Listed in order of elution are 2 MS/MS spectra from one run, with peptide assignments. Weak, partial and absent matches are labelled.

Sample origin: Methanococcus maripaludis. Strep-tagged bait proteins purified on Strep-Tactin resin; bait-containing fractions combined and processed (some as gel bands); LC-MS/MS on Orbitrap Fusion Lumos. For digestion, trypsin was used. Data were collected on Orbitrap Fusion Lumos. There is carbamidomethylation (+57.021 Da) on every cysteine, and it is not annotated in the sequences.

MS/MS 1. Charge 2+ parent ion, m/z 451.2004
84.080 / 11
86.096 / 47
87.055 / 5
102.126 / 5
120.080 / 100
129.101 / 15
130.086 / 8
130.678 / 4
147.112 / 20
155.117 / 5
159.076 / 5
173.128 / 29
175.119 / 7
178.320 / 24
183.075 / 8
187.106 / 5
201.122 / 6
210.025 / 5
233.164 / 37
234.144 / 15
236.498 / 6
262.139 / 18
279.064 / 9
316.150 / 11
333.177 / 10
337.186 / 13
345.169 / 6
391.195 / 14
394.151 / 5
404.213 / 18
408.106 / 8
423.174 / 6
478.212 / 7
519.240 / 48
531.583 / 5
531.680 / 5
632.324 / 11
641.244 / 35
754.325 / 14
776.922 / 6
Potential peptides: no peptide assigned

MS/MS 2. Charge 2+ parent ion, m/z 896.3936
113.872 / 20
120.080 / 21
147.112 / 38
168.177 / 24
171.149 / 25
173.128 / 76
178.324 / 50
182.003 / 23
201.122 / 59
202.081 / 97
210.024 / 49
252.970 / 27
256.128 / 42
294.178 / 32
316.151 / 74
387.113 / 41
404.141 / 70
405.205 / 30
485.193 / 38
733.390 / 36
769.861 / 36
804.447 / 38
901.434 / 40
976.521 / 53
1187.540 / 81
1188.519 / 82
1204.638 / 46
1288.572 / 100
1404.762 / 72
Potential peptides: unassigned